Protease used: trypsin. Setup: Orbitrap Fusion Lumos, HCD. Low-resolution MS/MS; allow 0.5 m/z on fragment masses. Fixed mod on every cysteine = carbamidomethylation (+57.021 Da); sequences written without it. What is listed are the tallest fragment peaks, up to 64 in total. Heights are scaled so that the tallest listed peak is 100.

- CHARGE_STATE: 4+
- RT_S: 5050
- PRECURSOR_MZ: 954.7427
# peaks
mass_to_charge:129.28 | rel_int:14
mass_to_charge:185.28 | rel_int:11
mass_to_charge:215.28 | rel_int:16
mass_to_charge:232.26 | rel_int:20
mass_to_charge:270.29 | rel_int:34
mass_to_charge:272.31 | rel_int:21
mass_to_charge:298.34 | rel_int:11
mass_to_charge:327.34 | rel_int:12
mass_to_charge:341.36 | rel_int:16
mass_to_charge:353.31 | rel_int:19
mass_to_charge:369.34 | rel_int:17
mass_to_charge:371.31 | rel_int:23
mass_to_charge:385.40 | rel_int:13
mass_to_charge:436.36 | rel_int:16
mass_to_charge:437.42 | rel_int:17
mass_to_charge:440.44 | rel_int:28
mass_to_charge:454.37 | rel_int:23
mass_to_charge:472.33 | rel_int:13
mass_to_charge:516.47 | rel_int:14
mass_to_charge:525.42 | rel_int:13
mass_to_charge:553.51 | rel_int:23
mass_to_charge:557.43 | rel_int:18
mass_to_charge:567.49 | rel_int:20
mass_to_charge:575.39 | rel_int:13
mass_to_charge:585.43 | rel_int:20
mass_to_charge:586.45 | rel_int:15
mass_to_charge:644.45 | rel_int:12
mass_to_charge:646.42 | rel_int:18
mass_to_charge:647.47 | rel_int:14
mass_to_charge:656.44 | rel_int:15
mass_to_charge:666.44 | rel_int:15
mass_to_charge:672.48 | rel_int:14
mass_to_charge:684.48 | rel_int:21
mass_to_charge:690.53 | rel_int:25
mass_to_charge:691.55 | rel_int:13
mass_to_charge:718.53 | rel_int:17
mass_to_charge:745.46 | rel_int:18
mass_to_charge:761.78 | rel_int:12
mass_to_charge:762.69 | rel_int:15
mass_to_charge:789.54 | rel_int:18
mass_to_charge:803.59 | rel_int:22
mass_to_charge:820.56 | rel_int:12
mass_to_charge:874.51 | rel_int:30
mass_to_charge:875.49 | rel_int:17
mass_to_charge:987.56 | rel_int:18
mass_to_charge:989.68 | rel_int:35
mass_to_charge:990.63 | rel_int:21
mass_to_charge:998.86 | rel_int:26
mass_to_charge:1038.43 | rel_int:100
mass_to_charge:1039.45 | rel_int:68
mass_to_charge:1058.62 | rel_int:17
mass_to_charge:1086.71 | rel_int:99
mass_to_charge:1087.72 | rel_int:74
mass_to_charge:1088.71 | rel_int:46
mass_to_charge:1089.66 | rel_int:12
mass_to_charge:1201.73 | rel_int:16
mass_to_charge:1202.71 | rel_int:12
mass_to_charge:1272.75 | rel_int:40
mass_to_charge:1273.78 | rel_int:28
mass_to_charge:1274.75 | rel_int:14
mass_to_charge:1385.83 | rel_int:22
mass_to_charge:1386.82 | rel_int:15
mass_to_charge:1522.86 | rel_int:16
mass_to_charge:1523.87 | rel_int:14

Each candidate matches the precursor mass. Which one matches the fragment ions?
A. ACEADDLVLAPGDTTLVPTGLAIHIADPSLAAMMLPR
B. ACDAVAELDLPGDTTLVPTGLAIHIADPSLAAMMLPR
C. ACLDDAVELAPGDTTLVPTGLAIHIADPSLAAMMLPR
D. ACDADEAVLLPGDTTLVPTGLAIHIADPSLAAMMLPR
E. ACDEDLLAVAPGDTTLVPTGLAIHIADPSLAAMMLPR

It is C, ACLDDAVELAPGDTTLVPTGLAIHIADPSLAAMMLPR.

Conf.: 99%
What each peak is: 232.26 (b2), 272.31 (y2), 327.34 (b3-H2O), 385.40 (y3), 516.47 (y4), 575.39 (b5), 646.42 (b6), 647.47 (y5), 718.53 (y6), 745.46 (b7), 789.54 (y7), 874.51 (b8), 875.49 (b8 13C), 987.56 (b9), 989.68 (y9), 990.63 (y9 13C), 1038.43 (y20 2+), 1058.62 (b10), 1086.71 (y10), 1201.73 (y11), 1202.71 (y11 13C), 1272.75 (y12), 1273.78 (y12 13C), 1385.83 (y13), 1386.82 (y13 13C), 1522.86 (y14), 1523.87 (y14 13C)